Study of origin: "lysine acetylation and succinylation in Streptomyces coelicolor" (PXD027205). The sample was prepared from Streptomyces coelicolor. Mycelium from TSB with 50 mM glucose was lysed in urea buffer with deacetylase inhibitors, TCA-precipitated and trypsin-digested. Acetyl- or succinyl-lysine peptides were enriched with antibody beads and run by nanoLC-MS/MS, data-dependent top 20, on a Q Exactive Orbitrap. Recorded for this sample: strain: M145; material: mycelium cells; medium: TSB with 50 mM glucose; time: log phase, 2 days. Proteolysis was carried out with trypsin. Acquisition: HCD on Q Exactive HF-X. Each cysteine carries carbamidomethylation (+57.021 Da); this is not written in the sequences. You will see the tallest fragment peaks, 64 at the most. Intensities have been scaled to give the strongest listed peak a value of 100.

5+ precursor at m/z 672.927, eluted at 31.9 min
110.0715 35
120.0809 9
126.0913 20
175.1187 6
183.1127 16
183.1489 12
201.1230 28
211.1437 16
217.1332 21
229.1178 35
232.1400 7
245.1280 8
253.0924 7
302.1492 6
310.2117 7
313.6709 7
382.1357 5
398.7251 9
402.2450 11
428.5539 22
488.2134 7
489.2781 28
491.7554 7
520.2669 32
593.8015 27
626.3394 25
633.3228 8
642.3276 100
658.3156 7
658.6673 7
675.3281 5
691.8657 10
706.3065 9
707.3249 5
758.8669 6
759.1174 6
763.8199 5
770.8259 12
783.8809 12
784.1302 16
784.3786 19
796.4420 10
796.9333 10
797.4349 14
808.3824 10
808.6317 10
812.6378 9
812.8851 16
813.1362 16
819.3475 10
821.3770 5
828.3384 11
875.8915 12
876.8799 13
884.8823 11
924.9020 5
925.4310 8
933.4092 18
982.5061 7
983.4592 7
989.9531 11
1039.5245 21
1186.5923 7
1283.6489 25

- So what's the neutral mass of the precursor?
  Taking the proton mass 1.00728 off the m/z and then multiplying by 5 gives 3359.599 Da.

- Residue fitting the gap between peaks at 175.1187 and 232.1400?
  The separation is 57.0213, consistent with glycine (G) at residue mass 57.0215.

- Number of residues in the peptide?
  Peptide length = 31 residues.

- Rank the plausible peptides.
  IDTGMFHVNDGTVHDEPIVPFGGEK(+42.01)HSGLGR
Match probability: 99%

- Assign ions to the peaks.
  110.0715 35 immonium H
120.0809 9 immonium F
126.0913 20 immonium K(ac)-NH3
175.1187 6 y1
183.1127 16 none
183.1489 12 int PI-CO
201.1230 28 a2
211.1437 16 int PI
217.1332 21 int PF-CO
229.1178 35 b2
232.1400 7 y2
245.1280 8 int PF
253.0924 7 int HD
302.1492 6 int PFG
310.2117 7 int PIV
313.6709 7 y6^2+
382.1357 5 int HDE
398.7251 9 y7^2+
402.2450 11 y4
428.5539 22 y12^3+
488.2134 7 int PFGGE
489.2781 28 y5
491.7554 7 y9^2+
520.2669 32 y10^2+
593.8015 27 y11^2+
626.3394 25 y6
633.3228 8 y12-H2O^2+
642.3276 100 y12^2+
658.3156 7 int PFGGEK(+42.01)
658.6673 7 y18^3+
675.3281 5 none
691.8657 10 y13^2+
706.3065 9 none
707.3249 5 none
758.8669 6 none
759.1174 6 none
763.8199 5 none
770.8259 12 none
783.8809 12 none
784.1302 16 none
784.3786 19 none
796.4420 10 y7
796.9333 10 y15^2+
797.4349 14 y15^2+ M+1
808.3824 10 none
808.6317 10 none
812.6378 9 none
812.8851 16 none
813.1362 16 none
819.3475 10 none
821.3770 5 none
828.3384 11 none
875.8915 12 none
876.8799 13 none
884.8823 11 b16^2+
924.9020 5 b17-NH3^2+
925.4310 8 none
933.4092 18 b17^2+
982.5061 7 y9
983.4592 7 none
989.9531 11 b18^2+
1039.5245 21 y10
1186.5923 7 y11
1283.6489 25 y12

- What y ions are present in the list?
  y1, y2, y4, y5, y6, y7, y9, y10, y11, y12, y13, y15 and y18.

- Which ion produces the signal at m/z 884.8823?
  The peak at m/z 884.8823 is assigned to b16^2+, which represents the first 16 residues (IDTGMFHVNDGTVHDE), charge 2+.

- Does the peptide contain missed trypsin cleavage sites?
  It has none.

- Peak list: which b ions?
  b2, b16, b17 and b18.